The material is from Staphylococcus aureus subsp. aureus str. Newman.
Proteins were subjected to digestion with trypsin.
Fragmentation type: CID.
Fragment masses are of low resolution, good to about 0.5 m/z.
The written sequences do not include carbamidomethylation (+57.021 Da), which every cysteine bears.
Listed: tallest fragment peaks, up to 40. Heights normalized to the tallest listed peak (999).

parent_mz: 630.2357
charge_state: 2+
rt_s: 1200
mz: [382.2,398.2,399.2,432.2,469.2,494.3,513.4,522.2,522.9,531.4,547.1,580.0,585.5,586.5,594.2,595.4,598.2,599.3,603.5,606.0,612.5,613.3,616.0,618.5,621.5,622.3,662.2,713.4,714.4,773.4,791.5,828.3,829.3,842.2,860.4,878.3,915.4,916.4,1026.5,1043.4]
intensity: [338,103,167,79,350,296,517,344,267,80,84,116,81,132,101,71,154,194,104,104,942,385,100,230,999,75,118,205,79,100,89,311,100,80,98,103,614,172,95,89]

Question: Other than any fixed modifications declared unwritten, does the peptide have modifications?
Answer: No, nothing to report.

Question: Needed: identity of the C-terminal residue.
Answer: Histidine (H)

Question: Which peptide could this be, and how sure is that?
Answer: TDQSDDESPEH
Probability correct: 99%
Close rivals: none

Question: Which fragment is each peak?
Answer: y(3) (382.2); b(4) (432.2); y(4) (469.2); y(9)++ (522.2); b(5) (547.1); y(5) (598.2); prec-H2O++ (621.5); b(6) (662.2); b(7)-H2O (773.4); y(7) (828.3); y(7) isotope (829.3); b(8) (878.3); y(8) (915.4); y(8) isotope (916.4); y(9) (1043.4)